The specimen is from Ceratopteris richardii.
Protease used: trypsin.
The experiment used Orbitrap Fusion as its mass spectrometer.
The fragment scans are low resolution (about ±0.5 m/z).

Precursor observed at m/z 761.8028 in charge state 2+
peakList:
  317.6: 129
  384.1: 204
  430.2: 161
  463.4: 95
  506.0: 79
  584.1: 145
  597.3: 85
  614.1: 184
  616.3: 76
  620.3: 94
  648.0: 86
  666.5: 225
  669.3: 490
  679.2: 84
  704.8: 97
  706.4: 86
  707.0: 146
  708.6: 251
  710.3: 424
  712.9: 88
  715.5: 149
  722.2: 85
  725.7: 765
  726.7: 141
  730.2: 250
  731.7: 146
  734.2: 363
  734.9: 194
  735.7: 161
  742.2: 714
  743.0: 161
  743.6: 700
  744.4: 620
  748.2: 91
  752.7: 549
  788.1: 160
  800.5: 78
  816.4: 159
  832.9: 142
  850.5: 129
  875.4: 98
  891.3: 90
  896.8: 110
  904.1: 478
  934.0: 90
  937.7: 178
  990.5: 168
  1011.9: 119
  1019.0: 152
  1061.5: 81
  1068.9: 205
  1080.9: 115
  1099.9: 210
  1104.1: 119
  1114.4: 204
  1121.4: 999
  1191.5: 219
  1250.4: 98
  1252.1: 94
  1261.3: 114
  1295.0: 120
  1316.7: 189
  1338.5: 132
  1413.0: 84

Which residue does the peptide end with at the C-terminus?
Lysine, written K.

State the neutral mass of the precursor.
Mass (neutral) 1521.591 Da, computed as (m/z − 1.00728) × 2.

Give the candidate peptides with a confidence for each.
NASEMDSDGPQEDK
Match confidence: 0.99

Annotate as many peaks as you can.
1121.4 y_10
752.7 precursor-H2O^2
669.3 y_12^2
384.1 b_4-H2O
1114.4 b_11-H2O
990.5 y_9
788.1 y_7
1261.3 b_12
1250.4 y_11
875.4 y_8
704.8 y_13^2
620.3 a_6
648.0 b_6
616.3 y_5